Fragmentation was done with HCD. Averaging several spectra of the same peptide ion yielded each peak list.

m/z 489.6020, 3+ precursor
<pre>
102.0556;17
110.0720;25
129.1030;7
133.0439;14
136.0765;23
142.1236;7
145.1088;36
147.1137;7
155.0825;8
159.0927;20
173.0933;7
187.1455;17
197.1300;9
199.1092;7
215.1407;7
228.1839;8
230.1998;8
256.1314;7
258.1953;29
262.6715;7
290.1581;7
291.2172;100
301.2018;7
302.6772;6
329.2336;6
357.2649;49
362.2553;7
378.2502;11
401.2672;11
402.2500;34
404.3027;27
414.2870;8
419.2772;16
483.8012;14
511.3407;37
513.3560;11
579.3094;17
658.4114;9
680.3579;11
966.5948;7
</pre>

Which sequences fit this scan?
(+144.10)-LVPGFETC(+57.02)QK(+144.10) - 0.99

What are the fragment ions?
- 102.0556: immonium E
- 133.0439: immonium C(cam)
- 145.1088: cleaved tag
- 155.0825: internal-PG
- 197.1300: internal-VP
- 230.1998: a1
- 258.1953: b1
- 290.1581: y3^2
- 291.2172: y1
- 357.2649: b2
- 401.2672: y2-H2O
- 402.2500: y2-NH3
- 419.2772: y2
- 511.3407: b4
- 579.3094: y3
- 658.4114: b5
- 680.3579: y4